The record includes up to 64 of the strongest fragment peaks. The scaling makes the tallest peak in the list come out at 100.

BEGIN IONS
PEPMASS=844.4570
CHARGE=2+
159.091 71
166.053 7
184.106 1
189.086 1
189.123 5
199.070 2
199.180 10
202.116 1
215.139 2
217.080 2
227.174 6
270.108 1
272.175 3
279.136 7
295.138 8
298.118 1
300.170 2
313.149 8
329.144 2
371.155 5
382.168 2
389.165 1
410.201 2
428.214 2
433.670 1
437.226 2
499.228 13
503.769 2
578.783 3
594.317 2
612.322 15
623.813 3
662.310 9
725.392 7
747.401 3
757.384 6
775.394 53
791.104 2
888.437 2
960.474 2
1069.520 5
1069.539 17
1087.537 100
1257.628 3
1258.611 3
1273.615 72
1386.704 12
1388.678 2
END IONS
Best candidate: YPSGSVALPSQWLLIG
Reliability: medium
Runners-up: none found
Precursor neutral mass: 1686.899 Da
Peak labels:
* 189.123 = y2
* 662.310 = b7
* 775.394 = b8
* 1087.537 = b11
* 1273.615 = b12
* 1386.704 = b13
* 757.384 = b8-H2O
* 747.401 = a8
* 199.180 = LL-CO internal
* 227.174 = LL internal
* 272.175 = WL-CO internal
* 295.138 = PSQ-H2O internal
* 300.170 = WL internal
* 313.149 = PSQ internal
* 329.144 = PSGS internal
* 428.214 = PSGSV internal
* 499.228 = PSQW internal
* 725.392 = PSQWLL internal
* 159.091 = immonium W

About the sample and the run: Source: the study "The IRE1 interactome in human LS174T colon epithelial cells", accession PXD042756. organism=Homo sapiens. Recorded for this sample: strain: LS174T; material: colon epithelial cell line. The protease used was trypsin. Mass spectrometer used: Q Exactive. These are deconvoluted peaks, so an ion of higher charge, the precursor included, can appear at its 1+ m/z.